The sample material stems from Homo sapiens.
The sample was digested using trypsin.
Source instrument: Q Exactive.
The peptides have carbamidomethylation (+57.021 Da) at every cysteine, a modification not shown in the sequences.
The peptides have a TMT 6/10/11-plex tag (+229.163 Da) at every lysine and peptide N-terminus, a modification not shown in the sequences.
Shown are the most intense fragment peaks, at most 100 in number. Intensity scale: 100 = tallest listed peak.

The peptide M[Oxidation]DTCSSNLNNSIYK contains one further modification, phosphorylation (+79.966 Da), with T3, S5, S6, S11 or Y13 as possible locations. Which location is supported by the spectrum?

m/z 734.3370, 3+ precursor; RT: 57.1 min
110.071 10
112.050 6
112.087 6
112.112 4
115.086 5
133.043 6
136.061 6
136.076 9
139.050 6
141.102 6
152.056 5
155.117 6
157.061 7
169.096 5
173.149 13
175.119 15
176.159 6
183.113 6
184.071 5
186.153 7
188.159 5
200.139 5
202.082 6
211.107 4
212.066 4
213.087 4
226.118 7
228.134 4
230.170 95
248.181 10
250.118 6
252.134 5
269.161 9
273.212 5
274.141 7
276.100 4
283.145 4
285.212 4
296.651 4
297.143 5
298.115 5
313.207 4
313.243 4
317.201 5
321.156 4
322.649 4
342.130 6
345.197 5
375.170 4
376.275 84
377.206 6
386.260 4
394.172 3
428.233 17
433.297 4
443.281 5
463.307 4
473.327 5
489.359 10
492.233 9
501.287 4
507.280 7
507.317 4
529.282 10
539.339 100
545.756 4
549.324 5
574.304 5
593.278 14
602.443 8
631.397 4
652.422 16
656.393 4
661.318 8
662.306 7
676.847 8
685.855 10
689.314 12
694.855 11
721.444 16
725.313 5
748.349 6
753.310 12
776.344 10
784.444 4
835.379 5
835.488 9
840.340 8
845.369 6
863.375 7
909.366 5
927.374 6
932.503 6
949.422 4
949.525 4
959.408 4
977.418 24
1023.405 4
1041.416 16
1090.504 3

y2 at 539.339 and y3 at 652.422: consistent with S11, not with Y13. On the basis of b6 at 927.374 and b7 at 1041.416, the site that fits is S11, not S6. The signal assigned to b5 at 840.340, b6 at 927.374 and b7 at 1041.416 is compatible with S11 and not with S5. The site is S11: M[Oxidation]DTCSSNLNNS[Phospho]IYK.

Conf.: 0.99
Assignments: 376.275 -> y1, 539.339 -> y2, 652.422 -> y3, 377.206 -> b1, 492.233 -> b2, 593.278 -> b3, 753.310 -> b4, 840.340 -> b5, 927.374 -> b6, 1041.416 -> b7, 721.444 -> y4-H3PO4, 835.488 -> y5-H3PO4, 949.525 -> y6-H3PO4, 428.233 -> b2-CH4SO, 529.282 -> b3-CH4SO, 689.314 -> b4-CH4SO, 776.344 -> b5-CH4SO, 863.375 -> b6-CH4SO, 909.366 -> b6-H2O, 977.418 -> b7-CH4SO, 1023.405 -> b7-H2O, 1090.504 -> b8-CH4SO, 725.313 -> a4, 133.043 -> immonium C(cam), 136.076 -> immonium Y, 230.170 -> intact tag